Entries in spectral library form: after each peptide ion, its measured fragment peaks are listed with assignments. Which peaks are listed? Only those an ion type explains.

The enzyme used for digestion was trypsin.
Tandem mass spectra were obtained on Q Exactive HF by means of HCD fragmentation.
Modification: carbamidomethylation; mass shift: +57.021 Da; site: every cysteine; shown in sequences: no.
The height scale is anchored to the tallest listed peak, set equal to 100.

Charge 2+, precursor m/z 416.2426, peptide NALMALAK
129.103 32 y1-H2O
130.087 6 y1-NH3
147.113 11 y1
158.092 100 a2
186.087 42 b2
187.088 8 b2 isotope
218.151 34 y2
282.148 6 b3-NH3
299.171 20 b3
316.169 33 int. ALM
331.233 22 y3
402.272 41 y4
533.312 93 y5
646.393 77 y6
717.433 7 y7
Conf.: almost certain, 99%

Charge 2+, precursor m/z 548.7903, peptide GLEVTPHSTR
102.055 4 imm. E
143.118 67 a2
171.113 55 b2
175.119 2 y1
183.111 3 int. VT-H2O
201.123 10 int. VT
229.117 4 int. EV
299.159 19 y5^2
300.156 52 b3
349.684 4 y6^2
363.198 9 y3
371.229 3 a4
399.219 12 b4
454.731 9 y8-H2O^2
463.739 5 y8^2
500.268 12 b5
580.283 3 y5-NH3
597.311 100 y5
698.358 74 y6
797.425 36 y7
908.461 4 y8-H2O
926.471 26 y8
Conf.: almost certain, 99%